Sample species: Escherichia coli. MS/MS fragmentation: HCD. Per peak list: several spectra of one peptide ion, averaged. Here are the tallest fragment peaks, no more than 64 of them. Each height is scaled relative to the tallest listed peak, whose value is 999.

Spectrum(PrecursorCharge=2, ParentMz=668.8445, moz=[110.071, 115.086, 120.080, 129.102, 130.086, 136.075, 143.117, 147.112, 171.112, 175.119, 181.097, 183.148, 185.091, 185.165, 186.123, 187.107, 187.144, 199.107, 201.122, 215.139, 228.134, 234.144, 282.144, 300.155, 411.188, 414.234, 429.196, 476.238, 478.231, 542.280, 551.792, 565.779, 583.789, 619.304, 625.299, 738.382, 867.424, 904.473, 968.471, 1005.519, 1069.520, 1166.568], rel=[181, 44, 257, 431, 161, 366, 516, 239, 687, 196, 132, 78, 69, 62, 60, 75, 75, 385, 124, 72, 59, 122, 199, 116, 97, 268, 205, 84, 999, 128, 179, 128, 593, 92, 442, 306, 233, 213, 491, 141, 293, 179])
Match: VAPTTELFPM(ox)SK - very high, 99%
Molecular formula: C60H97N13O19S
Explained intensity: 82%
Backbone bonds with an ion: 10 of 11
Organism: Escherichia coli
Marked peaks: 147.112: y1+ +K | 234.144: y2+ +S | 478.231: y4+ +PM(ox) | 625.299: y5+ +F | 738.382: y6+ +L | 867.424: y7+ +E | 968.471: y8+ +T | 1069.520: y9+ +T | 1166.568: y10+ +P | 583.789: y10++ | 619.304: y11++ +A | 171.112: b2+ +VA | 129.102: y1-H2O+ | 130.086: y1-NH3+ | 414.234: y4-CH4SO+ | 904.473: y8-CH4SO+ | 1005.519: y9-CH4SO+ | 551.792: y10-CH4SO++ | 143.117: a2+ | 181.097: internal PT-H2O | 199.107: internal PT | 282.144: internal PTT-H2O | 300.155: internal PTT | 429.196: internal PTTE | 542.280: internal PTTEL | 120.080: imm. F